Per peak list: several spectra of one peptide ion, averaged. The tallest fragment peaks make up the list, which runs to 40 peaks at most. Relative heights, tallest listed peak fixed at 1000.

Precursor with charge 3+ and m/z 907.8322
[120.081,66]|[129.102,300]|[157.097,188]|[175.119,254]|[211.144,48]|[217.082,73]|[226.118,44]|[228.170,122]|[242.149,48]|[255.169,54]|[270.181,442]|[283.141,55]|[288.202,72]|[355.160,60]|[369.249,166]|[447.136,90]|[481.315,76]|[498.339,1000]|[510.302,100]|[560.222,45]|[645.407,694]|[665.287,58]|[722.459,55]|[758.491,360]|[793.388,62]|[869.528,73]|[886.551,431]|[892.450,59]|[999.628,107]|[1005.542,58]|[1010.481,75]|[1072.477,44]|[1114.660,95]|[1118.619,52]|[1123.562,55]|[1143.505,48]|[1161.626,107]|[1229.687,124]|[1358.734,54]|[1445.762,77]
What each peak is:
| m/z | ion |
|---|---|
| 120.081 | imm F |
| 175.119 | y1 |
| 211.144 | int(PL) |
| 217.082 | int(SE) |
| 228.170 | int(VK) |
| 242.149 | int(IQ) |
| 255.169 | b2 |
| 283.141 | int(PNA) |
| 288.202 | y2 |
| 447.136 | int(SEDD) |
| 481.315 | y4-NH3 |
| 498.339 | y4 |
| 645.407 | y5 |
| 758.491 | y6 |
| 869.528 | y7-NH3 |
| 886.551 | y7 |
| 999.628 | y8 |
| 1114.660 | y9 |
| 1229.687 | y10 |
| 1358.734 | y11 |
| 1445.762 | y12 |
Peptide: (fo)-LIVKPNAVNGELSEDDIQLFPLLR, favoured, 65%; alternatively LIVK(fo)PNAVNGELSEDDIQLFPLLR, outside chance, 30%

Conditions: Sample source (organism): Escherichia coli. Acquired with HCD fragmentation.